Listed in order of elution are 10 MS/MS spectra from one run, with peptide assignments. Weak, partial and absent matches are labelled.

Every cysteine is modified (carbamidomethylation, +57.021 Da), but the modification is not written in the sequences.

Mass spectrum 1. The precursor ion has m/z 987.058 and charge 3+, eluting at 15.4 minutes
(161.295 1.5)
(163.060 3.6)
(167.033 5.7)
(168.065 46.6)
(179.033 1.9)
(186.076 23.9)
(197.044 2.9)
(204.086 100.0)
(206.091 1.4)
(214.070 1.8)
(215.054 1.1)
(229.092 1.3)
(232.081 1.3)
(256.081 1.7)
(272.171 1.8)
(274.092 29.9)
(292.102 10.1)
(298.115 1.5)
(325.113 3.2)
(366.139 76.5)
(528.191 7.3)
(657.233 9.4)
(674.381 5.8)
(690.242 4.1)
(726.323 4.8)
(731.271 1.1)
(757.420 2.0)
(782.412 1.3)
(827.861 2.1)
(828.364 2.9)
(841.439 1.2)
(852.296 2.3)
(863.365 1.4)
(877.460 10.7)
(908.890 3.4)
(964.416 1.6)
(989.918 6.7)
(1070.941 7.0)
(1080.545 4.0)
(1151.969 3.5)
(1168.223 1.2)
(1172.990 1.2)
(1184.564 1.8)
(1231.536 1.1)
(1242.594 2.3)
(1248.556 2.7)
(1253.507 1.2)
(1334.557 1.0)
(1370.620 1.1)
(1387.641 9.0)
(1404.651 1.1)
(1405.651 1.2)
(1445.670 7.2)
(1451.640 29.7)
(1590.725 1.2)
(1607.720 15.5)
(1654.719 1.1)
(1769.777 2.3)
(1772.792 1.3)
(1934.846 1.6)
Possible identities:
1. AN[Glycan:HexNAc3Hex5NeuAc1]VTSENNM[Oxidation]PR (0.90)
Bond coverage: 3 of 10
Peak labels: HexNAc-2H2O oxonium (168.065), HexNAc-H2O oxonium (186.076), HexNAc oxonium (204.086), NN internal (229.092), y2 (272.171), NeuAc-H2O oxonium (274.092), NeuAc oxonium (292.102), HexHexNAc oxonium (366.139), Hex2HexNAc oxonium (528.191), HexHexNAcNeuAc oxonium (657.233), Y1^2+ (726.323), Y2^2+ (827.861), Y2^2+ M+1 (828.364), y7 (863.365), Y3^2+ (908.890), y8 (964.416), Y4^2+ (989.918), Y5^2+ (1070.941), Y0 (1248.556), Y1 (1451.640), Y2 (1654.719)

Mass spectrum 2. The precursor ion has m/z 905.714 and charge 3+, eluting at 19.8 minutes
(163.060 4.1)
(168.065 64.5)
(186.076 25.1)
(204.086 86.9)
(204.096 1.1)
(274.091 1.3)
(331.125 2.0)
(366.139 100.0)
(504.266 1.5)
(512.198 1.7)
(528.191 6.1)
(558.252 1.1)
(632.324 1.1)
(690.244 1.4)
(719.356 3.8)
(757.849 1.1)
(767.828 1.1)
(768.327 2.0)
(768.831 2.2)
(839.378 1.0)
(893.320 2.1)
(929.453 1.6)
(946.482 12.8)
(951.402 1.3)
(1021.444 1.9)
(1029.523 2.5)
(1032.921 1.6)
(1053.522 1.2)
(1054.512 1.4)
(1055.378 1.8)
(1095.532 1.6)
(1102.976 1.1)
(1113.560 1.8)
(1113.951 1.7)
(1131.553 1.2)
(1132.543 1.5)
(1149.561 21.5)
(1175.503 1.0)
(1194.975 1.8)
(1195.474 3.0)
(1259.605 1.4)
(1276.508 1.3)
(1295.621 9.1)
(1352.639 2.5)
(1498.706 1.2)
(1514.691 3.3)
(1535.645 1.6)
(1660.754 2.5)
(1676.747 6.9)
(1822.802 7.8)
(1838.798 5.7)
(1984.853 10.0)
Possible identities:
1. N[Glycan:HexNAc4Hex5Fuc1]ISQDLEK (0.90)
Bond coverage: 4 of 7
Peak labels: HexNAc-2H2O oxonium (168.065), HexNAc-H2O oxonium (186.076), HexNAc oxonium (204.086), SQD internal (331.125), HexHexNAc oxonium (366.139), y4 (504.266), HexHexNAcFuc oxonium (512.198), Hex2HexNAc oxonium (528.191), b5 (558.252), y5 (632.324), y6 (719.356), Y3^2+ (757.849), Y0 (946.482), Y1 (1149.561), Y1+Fuc (1295.621), Y2 (1352.639), Y2+Fuc (1498.706), Y3 (1514.691), Y4 (1676.747), Y5 (1838.798)

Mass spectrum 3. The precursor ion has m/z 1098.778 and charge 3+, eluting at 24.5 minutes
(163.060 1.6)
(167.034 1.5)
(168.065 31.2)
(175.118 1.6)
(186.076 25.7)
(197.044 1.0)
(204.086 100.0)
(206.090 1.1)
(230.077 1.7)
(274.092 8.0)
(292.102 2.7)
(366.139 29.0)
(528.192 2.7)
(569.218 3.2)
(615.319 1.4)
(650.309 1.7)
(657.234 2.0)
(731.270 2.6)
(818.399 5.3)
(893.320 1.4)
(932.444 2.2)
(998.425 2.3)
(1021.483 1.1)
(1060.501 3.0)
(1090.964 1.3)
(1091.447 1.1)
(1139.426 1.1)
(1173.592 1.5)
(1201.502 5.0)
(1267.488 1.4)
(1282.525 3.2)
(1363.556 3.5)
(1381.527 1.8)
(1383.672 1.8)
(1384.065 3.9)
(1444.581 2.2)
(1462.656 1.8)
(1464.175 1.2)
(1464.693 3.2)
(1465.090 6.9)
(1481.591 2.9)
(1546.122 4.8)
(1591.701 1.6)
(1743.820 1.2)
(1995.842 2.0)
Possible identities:
1. NDAGSYECEIQNPASANR, glycosylated (about 1298 Da of glycan, composition uncertain) (0.90)
Peak labels: HexNAc-2H2O oxonium (168.065), y1 (175.118), HexNAc-H2O oxonium (186.076), HexNAc oxonium (204.086), b2 (230.077), HexHexNAc oxonium (366.139), Hex2HexNAc oxonium (528.192), y6 (615.319), Y0^2+ (998.425), b10 (1139.426), Y2^2+ (1201.502), b11 (1267.488), Y3^2+ (1282.525), Y4^2+ (1363.556), b12 (1381.527), Y5^2+ (1444.581), Y0 (1995.842)

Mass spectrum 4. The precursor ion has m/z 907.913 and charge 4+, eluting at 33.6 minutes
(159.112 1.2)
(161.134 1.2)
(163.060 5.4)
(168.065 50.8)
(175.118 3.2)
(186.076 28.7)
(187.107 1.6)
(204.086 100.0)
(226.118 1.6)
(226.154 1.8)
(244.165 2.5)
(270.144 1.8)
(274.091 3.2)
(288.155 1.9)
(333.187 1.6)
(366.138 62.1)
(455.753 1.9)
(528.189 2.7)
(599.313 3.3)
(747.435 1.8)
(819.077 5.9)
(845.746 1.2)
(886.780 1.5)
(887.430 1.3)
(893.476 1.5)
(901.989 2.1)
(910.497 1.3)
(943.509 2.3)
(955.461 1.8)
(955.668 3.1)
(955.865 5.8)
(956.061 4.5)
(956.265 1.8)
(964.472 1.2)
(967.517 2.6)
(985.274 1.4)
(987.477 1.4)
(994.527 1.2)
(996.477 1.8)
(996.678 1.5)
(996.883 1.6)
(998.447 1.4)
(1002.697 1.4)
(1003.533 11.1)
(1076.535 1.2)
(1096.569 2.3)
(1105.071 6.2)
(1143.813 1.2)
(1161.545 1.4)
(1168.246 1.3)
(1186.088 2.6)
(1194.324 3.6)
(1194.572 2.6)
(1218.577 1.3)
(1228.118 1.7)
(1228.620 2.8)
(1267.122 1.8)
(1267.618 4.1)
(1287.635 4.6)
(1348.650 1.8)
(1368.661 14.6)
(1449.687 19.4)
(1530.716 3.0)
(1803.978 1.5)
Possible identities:
1. SVTLQIYNHSLTLSAR plus an N-glycan near 1826 Da; its composition is open (0.90)
Peak labels: a2 (159.112), HexNAc-2H2O oxonium (168.065), y1 (175.118), HexNAc-H2O oxonium (186.076), b2 (187.107), HexNAc oxonium (204.086), b3-H2O (270.144), b3 (288.155), y3 (333.187), HexHexNAc oxonium (366.138), Hex2HexNAc oxonium (528.189), y7 (747.435), Y0^2+ (901.989), Y1^2+ (1003.533), Y2^2+ (1105.071), Y3^2+ (1186.088), Y4^2+ (1267.122), Y4^2+ M+1 (1267.618)

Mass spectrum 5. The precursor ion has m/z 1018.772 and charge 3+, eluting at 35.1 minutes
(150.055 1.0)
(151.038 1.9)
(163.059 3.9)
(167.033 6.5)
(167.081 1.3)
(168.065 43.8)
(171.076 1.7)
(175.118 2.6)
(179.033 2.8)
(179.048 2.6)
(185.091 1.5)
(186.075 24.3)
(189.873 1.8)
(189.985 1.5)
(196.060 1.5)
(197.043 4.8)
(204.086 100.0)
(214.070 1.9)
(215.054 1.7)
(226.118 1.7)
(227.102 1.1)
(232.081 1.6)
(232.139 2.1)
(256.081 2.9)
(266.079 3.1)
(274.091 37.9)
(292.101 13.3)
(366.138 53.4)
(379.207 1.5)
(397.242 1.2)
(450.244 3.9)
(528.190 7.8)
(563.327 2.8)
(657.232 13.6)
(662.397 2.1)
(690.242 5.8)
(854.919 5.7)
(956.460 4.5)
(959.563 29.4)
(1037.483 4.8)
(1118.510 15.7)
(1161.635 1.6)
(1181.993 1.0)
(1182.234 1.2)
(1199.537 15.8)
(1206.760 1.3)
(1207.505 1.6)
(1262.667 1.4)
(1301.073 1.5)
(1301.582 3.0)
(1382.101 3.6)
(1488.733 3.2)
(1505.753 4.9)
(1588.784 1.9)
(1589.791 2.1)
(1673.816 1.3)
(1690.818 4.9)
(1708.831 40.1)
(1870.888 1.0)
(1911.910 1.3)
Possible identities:
1. EN[Glycan:HexNAc3Hex4NeuAc1]TSDPSLVIAFGR (0.90)
Bond coverage: 8 of 13
Peak labels: PS-H2O internal (167.081), HexNAc-2H2O oxonium (168.065), y1 (175.118), PS internal (185.091), HexNAc-H2O oxonium (186.075), HexNAc oxonium (204.086), y2 (232.139), NeuAc-H2O oxonium (274.091), NeuAc oxonium (292.101), HexHexNAc oxonium (366.138), y3 (379.207), PSLV internal (397.242), y4 (450.244), Hex2HexNAc oxonium (528.190), y5 (563.327), HexHexNAcNeuAc oxonium (657.232), y6 (662.397), Y1^2+ (854.919), Y2^2+ (956.460), y9 (959.563), Y3^2+ (1037.483), Y4^2+ (1118.510), Y5^2+ (1199.537), y12 (1262.667), Y0 (1505.753), Y1 (1708.831), Y2 (1911.910)

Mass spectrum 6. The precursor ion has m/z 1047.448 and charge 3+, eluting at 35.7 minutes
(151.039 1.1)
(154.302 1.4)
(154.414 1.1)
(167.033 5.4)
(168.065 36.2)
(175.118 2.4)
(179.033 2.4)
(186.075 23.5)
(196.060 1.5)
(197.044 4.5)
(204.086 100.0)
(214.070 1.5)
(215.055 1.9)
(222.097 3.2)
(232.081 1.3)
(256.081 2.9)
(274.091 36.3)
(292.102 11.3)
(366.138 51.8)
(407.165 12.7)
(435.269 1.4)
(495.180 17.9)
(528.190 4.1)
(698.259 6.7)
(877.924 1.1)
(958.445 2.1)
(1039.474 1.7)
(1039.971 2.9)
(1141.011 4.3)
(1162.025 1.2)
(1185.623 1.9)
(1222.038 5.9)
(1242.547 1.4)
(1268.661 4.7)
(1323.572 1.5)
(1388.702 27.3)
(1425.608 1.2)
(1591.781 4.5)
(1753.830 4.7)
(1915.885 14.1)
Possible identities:
1. SYN[Glycan:HexNAc5Hex4NeuAc1]VTSVLFR (0.90)
Bond coverage: 2 of 9
Peak labels: HexNAc-2H2O oxonium (168.065), y1 (175.118), HexNAc-H2O oxonium (186.075), HexNAc oxonium (204.086), NeuAc-H2O oxonium (274.091), NeuAc oxonium (292.102), HexHexNAc oxonium (366.138), y3 (435.269), Hex2HexNAc oxonium (528.190), Y4^2+ (958.445), Y5^2+ (1039.474), Y5^2+ M+1 (1039.971), Y0 (1185.623), Y1 (1388.702), Y2 (1591.781), Y3 (1753.830), Y4 (1915.885)

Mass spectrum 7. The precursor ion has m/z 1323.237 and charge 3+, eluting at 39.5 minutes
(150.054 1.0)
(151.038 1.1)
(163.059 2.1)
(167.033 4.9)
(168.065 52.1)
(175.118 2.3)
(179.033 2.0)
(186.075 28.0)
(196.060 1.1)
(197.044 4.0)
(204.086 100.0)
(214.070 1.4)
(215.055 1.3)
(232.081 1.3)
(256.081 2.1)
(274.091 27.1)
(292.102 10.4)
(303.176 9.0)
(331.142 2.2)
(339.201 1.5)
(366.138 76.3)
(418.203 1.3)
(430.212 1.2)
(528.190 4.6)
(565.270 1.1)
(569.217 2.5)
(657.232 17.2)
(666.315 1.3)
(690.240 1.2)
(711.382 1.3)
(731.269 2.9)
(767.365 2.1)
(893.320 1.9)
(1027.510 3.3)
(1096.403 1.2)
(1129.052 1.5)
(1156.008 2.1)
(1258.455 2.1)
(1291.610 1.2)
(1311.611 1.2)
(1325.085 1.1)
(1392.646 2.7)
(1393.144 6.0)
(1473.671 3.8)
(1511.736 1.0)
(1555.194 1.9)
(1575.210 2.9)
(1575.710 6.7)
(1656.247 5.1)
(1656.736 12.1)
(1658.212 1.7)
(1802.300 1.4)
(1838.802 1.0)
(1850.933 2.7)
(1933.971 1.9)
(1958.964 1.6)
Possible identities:
1. GLCVLSVGAN[Glycan:HexNAc5Hex5NeuAc1]LTTFDGAR (0.90)
Bond coverage: 8 of 17
Peak labels: HexNAc-2H2O oxonium (168.065), y1 (175.118), HexNAc-H2O oxonium (186.075), HexNAc oxonium (204.086), NeuAc-H2O oxonium (274.091), NeuAc oxonium (292.102), y3 (303.176), b3 (331.142), HexHexNAc oxonium (366.138), y4 (418.203), b4 (430.212), Hex2HexNAc oxonium (528.190), y5 (565.270), HexHexNAcNeuAc oxonium (657.232), y6 (666.315), y7 (767.365), Y1^2+ (1027.510), Y2^2+ (1129.052), Y0 (1850.933)

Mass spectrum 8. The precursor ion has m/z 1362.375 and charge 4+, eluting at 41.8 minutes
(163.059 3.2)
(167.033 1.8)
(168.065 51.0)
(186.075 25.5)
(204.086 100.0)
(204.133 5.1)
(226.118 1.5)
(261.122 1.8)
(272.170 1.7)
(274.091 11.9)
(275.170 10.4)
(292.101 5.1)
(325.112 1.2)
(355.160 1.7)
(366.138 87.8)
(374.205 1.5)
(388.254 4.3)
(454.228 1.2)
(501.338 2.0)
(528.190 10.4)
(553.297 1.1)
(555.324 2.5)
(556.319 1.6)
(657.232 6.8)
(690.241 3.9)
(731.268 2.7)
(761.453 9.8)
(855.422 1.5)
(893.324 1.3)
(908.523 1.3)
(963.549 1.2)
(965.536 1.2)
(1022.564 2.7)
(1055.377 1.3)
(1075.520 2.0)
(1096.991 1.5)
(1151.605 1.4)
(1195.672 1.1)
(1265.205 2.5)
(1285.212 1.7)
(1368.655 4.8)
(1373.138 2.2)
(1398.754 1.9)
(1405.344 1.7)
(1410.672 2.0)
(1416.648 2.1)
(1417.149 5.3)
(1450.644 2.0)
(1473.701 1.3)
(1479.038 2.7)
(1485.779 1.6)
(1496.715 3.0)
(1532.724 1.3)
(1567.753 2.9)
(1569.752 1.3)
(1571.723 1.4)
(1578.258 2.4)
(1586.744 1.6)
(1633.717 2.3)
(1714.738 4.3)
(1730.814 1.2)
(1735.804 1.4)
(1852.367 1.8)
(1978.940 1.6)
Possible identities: no reliable match

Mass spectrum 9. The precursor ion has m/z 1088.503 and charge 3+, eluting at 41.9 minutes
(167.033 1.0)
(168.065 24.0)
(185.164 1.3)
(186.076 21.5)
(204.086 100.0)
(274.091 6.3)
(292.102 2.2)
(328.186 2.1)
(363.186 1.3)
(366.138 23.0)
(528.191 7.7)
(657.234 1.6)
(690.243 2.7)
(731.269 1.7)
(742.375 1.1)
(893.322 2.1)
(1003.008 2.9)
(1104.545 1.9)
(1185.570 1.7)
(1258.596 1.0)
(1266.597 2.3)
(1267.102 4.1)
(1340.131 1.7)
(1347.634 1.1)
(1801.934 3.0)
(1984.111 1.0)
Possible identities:
1. VIDLWDLAQSANLTDK with an N-glycan of about 1461 Da, composition not settled, taking the precursor as the M+1 isotope peak (0.90)
Peak labels: HexNAc-2H2O oxonium (168.065), a2 (185.164), HexNAc-H2O oxonium (186.076), HexNAc oxonium (204.086), b3 (328.186), y3 (363.186), HexHexNAc oxonium (366.138), Hex2HexNAc oxonium (528.191), b6 (742.375), Y1^2+ (1003.008), Y2^2+ (1104.545), Y3^2+ (1185.570), Y4^2+ (1266.597), Y4^2+ M+1 (1267.102), Y5^2+ (1347.634), Y0 (1801.934)

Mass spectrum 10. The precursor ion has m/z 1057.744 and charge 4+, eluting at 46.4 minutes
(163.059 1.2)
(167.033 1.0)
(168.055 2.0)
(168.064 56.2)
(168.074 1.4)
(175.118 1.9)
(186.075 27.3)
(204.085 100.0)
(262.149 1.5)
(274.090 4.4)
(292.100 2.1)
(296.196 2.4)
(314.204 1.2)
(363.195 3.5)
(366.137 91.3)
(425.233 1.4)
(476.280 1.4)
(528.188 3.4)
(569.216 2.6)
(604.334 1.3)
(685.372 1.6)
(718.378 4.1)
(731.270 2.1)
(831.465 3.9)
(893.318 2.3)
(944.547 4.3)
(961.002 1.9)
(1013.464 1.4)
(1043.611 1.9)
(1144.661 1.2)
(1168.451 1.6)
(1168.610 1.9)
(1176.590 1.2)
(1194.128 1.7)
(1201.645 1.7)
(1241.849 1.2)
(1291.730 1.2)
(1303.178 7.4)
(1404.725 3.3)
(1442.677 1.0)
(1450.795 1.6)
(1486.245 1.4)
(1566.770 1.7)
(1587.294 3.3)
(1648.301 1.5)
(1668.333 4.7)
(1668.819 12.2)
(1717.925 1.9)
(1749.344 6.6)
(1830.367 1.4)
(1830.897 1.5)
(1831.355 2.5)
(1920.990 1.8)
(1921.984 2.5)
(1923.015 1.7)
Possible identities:
1. LSLLEEPGNGTFTVILNQLTSR carrying about 1826 Da of N-glycan of unsettled composition (0.90)
Peak labels: HexNAc-2H2O oxonium (168.064), y1 (175.118), HexNAc-H2O oxonium (186.075), HexNAc oxonium (204.085), y2 (262.149), b3-H2O (296.196), b3 (314.204), y3 (363.195), HexHexNAc oxonium (366.137), y4 (476.280), Hex2HexNAc oxonium (528.188), y5 (604.334), b6 (685.372), y6 (718.378), y7 (831.465), y8 (944.547), y9 (1043.611), y10 (1144.661), Y0^2+ (1201.645), y11 (1291.730), Y1^2+ (1303.178), Y2^2+ (1404.725), Y4^2+ (1566.770), y16 (1717.925)

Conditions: Tissue samples come in paired C and N pieces from nine donors (G2–G10), possibly cancer and adjacent normal tissue. Plasma and RB samples were processed in triplicate with additional pretreatment variants (SMSC, RPR). Protease used: trypsin. Fragmentation by HCD.